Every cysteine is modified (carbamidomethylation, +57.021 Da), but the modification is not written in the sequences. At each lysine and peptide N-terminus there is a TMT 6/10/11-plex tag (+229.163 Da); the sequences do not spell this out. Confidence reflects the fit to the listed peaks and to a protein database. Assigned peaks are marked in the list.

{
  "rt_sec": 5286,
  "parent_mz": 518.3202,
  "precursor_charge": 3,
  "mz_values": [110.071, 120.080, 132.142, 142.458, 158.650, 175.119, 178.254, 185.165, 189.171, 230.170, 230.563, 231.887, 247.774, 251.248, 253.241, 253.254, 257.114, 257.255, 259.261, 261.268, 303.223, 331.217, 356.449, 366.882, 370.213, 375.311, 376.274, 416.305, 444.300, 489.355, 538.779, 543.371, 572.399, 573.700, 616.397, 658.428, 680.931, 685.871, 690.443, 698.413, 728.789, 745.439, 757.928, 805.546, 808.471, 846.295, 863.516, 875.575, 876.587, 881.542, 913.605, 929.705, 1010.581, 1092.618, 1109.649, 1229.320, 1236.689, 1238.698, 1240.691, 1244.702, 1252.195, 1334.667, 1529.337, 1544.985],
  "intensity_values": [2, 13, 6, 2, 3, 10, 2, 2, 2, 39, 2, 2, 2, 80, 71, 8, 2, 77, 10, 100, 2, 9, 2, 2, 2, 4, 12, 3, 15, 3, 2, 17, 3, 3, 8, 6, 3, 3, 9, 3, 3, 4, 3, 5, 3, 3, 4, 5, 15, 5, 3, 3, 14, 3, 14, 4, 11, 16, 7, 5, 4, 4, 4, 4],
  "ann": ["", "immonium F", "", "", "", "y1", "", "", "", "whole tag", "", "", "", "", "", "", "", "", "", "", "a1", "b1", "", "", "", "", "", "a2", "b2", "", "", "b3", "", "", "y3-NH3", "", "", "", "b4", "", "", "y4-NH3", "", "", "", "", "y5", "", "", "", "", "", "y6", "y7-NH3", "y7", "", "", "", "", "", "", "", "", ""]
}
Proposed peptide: TIVFTETKR
Estimated confidence: 0.99
Modifications: only the fixed ones
Elemental formula: C65[13C]8H123N15[15N]2O19
Calculated mass: 1551.9390 Da
Intensity explained: 24%
Backbone bonds with an ion: 5 of 8
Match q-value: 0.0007
Precursor neutral mass: 1551.939 Da

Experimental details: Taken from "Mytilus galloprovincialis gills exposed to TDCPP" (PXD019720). The sample analysed here came from Mytilus galloprovincialis. Sample conditions: run type: fraction series; material: gills; mixed conditions: control, solvent control (acetone) and TDCPP 10 µg/L at 7 and 28 days; extract: high pH reversed-phase peptide fraction; fraction: fraction 7. The peptides come from proteins digested with trypsin. The spectra were recorded on LTQ Orbitrap Elite.